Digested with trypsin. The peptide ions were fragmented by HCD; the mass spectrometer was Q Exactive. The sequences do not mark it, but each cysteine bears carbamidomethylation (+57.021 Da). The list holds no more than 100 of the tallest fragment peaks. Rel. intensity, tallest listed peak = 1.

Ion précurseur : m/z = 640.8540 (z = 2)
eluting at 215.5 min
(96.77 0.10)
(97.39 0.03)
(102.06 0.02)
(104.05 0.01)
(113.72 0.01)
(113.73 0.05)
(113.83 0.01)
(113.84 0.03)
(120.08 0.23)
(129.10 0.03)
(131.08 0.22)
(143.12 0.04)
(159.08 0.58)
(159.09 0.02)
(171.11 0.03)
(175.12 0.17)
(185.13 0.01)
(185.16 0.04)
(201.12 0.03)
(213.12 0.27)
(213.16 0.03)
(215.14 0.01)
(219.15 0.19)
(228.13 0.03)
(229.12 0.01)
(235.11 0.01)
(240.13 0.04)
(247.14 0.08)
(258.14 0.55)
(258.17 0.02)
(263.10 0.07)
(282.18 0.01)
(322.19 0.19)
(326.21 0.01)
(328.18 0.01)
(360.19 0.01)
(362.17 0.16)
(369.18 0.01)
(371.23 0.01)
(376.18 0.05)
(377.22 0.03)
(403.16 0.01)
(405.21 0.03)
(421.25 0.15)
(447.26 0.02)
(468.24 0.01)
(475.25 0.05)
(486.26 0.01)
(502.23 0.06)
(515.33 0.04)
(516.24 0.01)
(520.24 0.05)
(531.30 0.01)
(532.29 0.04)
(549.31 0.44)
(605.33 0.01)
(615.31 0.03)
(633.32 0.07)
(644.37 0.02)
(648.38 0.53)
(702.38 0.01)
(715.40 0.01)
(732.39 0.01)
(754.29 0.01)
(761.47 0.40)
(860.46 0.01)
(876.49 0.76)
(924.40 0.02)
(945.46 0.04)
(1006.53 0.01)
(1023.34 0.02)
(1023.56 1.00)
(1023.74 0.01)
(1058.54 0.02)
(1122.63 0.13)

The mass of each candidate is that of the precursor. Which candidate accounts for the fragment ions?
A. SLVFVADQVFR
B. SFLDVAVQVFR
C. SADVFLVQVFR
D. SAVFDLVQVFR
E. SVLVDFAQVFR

The answer is D. Counting the matched b and y ions gives 8 for A, 9 for B, 12 for C, 15 for D and 6 for E.

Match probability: 99%
Marked peaks: y8 1023.56, y7 876.49, b2 159.08, b3 258.14, y5 648.38, y4 549.31, y6 761.47, immonium F 120.08, a2 131.08, int VF-CO 219.15, y2 322.19, y1 175.12, int VFD 362.17, y3 421.25, y9 1122.63, int VF 247.14, b6 633.32, int FD 263.10, b5-H2O 502.23, b5 520.24, int FDL 376.18, int VFDL 475.25, int AV-CO 143.12, b3-H2O 240.13, int LV-CO 185.16, y4-NH3 532.29, int LV 213.16, b6-H2O 615.31, b4 405.21, int VQ 228.13, int AV 171.11, a4 377.22, int DL-CO 201.12, int FD-CO 235.11, y4-H2O 531.30, b7 732.39, int DL 229.12, y8-NH3 1006.53, int DLV 328.18, a6 605.33